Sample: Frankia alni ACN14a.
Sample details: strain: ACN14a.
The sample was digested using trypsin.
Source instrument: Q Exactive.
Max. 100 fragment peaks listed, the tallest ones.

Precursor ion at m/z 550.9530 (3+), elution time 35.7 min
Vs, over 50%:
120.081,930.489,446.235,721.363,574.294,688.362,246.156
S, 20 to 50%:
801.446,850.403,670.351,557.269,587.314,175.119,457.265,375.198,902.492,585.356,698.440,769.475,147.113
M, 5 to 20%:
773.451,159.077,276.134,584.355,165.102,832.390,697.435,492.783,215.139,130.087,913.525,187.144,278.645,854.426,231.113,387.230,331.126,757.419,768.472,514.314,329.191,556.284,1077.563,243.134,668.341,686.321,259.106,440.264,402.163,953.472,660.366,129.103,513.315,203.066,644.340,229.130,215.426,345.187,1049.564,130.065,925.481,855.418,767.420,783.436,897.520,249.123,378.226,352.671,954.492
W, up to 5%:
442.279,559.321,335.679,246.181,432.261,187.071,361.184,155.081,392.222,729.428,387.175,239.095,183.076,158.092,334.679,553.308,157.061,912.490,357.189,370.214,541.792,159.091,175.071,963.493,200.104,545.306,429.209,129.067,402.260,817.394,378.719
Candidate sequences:
* STRIETLEFQAEAR - confident, 99%
Mods: none
Explained intensity: 69%
Bonds covered: 10 of 13
Source protein: Chaperone protein HtpG (htpG, Q0RIP0)
Location: 6-19
Organism: Frankia alni
Precursor neutral mass: 1649.837 Da
Order not fixed by the main ion series: S1-R3, I4-E5
Annotated peaks:
120.081,immonium F
158.092,y(1)-NH3
175.119,y(1)
187.144,int(TL-CO)
200.104,int(QA)
215.139,int(TL)
229.130,y(2)-NH3
243.134,int(IE)
246.156,y(2)
276.134,int(FQ)
278.645,y(5)-H2O++
335.679,b(6)-H2O++
345.187,b(3)
352.671,y(6)-NH3++
357.189,y(3)-H2O
361.184,y(6)++
375.198,y(3)
392.222,b(7)-H2O++
429.209,y(4)-NH3
440.264,b(4)-H2O
446.235,y(4)
457.265,int(IETL)
556.284,y(5)-H2O
557.269,y(5)-NH3
559.321,a(5)
574.294,y(5)
587.314,b(5)
660.366,a(6)
670.351,b(6)-H2O
688.362,b(6)
721.363,y(6)
773.451,a(7)
783.436,b(7)-H2O
801.446,b(7)
832.390,y(7)-H2O
850.403,y(7)
902.492,a(8)
930.489,b(8)
963.493,y(8)
1049.564,a(9)
1077.563,b(9)